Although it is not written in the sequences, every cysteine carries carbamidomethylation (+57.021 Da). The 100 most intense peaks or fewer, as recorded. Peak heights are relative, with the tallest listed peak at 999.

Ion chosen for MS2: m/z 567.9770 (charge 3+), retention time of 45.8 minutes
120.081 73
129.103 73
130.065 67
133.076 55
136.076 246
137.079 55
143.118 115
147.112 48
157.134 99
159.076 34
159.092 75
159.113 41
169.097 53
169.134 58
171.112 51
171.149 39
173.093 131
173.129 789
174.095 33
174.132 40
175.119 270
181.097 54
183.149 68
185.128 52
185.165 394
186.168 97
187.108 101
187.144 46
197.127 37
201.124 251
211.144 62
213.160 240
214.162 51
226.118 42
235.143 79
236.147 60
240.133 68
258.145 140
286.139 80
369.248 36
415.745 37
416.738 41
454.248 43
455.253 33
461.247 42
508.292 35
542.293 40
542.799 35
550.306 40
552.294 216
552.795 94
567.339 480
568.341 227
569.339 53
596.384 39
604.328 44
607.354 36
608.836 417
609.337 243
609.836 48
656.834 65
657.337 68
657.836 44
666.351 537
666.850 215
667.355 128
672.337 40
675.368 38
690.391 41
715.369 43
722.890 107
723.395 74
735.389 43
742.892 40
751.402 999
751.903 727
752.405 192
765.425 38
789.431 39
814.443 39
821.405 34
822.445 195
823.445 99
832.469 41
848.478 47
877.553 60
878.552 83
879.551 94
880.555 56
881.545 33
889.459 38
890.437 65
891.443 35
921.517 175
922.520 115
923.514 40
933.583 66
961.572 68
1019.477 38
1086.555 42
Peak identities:
mz,ion
175.119,y1
415.745,y7 2+
552.294,y10 2+
608.836,y11 2+
666.351,y12 2+
722.890,y13 2+
751.402,y14 2+
201.124,b2
258.145,b3
1086.555,y10-NH3
657.337,y12-H2O 2+
742.892,y14-NH3 2+
240.133,b3-H2O
173.129,a2
143.118,internal LG-CO
171.112,internal LG
286.139,internal GLD
174.132,a2 13C
552.795,y10 2+ 13C
657.836,y12-H2O 2+ 13C
666.850,y12 2+ 13C
667.355,y12 2+ 13C2
723.395,y13 2+ 13C
751.903,y14 2+ 13C
752.405,y14 2+ 13C2
Candidates, best first:
1) SLGLDIGSESGREILR - 0.99
Elemental formula: C71H124N22O26; Share of listed intensity explained: 50%; Backbone bonds with an ion: 7 of 15; Precursor neutral mass: 1700.909 Da; Residues the ladder does not order: S1-L2, G7-E9, S10-L15
Likely interfering peptide: LVVGVGTGYLR (2+, m/z 567.34): b2 213.160, b4 369.248, y5 609.337, y7 765.425, y8 822.445, y9 921.517

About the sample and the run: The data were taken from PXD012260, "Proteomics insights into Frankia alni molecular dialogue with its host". Sample: Frankia alni ACN14a. Sample details: strain: ACN14a. The proteins were cleaved with trypsin. The spectra were recorded on Q Exactive.